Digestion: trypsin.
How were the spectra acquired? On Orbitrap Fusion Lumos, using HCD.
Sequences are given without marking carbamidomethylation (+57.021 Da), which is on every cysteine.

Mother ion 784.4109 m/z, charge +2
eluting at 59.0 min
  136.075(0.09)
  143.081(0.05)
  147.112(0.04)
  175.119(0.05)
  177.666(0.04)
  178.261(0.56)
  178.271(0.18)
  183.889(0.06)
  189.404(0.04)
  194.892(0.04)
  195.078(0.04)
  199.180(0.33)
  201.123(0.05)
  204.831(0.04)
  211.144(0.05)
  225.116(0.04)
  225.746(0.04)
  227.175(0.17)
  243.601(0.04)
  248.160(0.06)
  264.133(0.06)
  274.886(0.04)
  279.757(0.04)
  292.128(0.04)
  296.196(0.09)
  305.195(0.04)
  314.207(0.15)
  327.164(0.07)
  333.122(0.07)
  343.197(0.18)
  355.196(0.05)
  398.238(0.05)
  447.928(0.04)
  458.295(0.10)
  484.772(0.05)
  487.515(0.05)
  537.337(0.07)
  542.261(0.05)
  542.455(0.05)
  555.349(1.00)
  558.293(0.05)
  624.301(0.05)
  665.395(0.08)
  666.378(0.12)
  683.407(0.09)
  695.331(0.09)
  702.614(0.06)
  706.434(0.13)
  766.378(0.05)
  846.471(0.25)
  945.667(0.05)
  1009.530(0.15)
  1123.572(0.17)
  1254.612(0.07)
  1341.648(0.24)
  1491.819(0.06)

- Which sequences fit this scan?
  1) LLSMNYYQPPLTK: 99%

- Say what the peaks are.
  - 555.349: y5
- 199.180: a2
- 846.471: y7
- 1341.648: y11
- 227.175: b2
- 1123.572: y9
- 1009.530: y8
- 314.207: b3
- 666.378: y6-NH3
- 458.295: y4
- 683.407: y6
- 296.196: b3-H2O
- 136.075: immonium Y
- 665.395: y6-H2O
- 1254.612: y10
- 333.122: internal-SMN
- 537.337: y5-H2O
- 248.160: y2
- 264.133: internal-YQ-CO
- 211.144: internal-PL
- 542.261: b5-NH3
- 201.123: internal-LS
- 292.128: internal-YQ
- 147.112: y1

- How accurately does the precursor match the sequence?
  The mass error is -2.8 ppm, as the calculated m/z is 784.4131.

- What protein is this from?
  ATP synthase complex subunit 8 (ATP8, K9MUQ4, Papio anubis), residues 28 to 40.

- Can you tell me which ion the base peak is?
  That peak, m/z 555.349, is y5: the last 5 residues (PPLTK), charge 1+.